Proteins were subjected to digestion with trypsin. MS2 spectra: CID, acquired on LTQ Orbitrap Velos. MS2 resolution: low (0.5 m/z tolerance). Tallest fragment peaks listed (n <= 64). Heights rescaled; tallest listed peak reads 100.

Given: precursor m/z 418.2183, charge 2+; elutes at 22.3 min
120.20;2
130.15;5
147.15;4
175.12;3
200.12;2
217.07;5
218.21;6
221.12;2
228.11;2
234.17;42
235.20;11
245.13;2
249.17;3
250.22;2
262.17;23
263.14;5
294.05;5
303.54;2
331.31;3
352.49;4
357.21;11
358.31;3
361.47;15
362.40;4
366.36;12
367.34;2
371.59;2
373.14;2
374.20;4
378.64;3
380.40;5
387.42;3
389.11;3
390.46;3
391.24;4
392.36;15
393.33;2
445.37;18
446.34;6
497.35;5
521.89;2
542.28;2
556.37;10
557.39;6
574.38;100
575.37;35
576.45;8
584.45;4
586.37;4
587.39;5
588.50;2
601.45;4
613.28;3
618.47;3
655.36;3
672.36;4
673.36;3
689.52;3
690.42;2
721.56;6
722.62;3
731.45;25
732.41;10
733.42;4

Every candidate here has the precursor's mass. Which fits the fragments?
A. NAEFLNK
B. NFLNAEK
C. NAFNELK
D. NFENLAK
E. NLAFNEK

NFENLAK, labeled D. b and y ions matched: 6 for A, 6 for B, 6 for C, 11 for D and 7 for E.

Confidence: very high, 99%
Labelled peaks: y1 = 147.15, y2 = 218.21, y3 = 331.31, y4 = 445.37, y5 = 574.38, y6(2+) = 361.47, b2 = 262.17, b3 = 391.24, b5 = 618.47, b6 = 689.52, y1-NH3 = 130.15, y5-H2O = 556.37, b2-NH3 = 245.13, b3-NH3 = 374.20, b6-NH3 = 672.36, a2 = 234.17, immonium F = 120.20, y4+i = 446.34, y5+i = 575.37